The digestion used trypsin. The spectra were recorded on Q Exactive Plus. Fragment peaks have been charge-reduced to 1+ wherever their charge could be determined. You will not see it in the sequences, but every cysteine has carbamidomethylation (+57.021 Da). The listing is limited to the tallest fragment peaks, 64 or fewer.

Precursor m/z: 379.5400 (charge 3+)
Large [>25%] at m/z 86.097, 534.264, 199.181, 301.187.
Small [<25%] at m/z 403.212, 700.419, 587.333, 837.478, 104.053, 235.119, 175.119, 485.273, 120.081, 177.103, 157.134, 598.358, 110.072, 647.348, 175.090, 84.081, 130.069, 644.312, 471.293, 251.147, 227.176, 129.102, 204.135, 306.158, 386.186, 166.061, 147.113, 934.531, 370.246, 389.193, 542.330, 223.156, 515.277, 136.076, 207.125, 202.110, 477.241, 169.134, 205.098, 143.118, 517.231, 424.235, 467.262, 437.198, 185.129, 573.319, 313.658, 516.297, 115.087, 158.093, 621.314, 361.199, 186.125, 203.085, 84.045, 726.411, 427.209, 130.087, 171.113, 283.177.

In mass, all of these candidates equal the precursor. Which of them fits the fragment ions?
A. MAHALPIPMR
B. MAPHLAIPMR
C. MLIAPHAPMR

B; MAPHLAIPMR.

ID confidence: near certain
Labelled peaks: {"86.097": "imm. L/I", "403.212": "y3", "700.419": "y6", "587.333": "y5", "837.478": "y7", "104.053": "imm. M", "235.119": "internal PH", "175.119": "y1", "157.134": "internal LA-CO", "110.072": "imm. H", "175.090": "a2", "306.158": "y2", "386.186": "y3-NH3", "934.531": "y8", "207.125": "internal PH-CO", "202.110": "y3++", "437.198": "b4", "185.129": "internal LA", "516.297": "y4", "158.093": "y1-NH3", "621.314": "b6", "203.085": "b2"}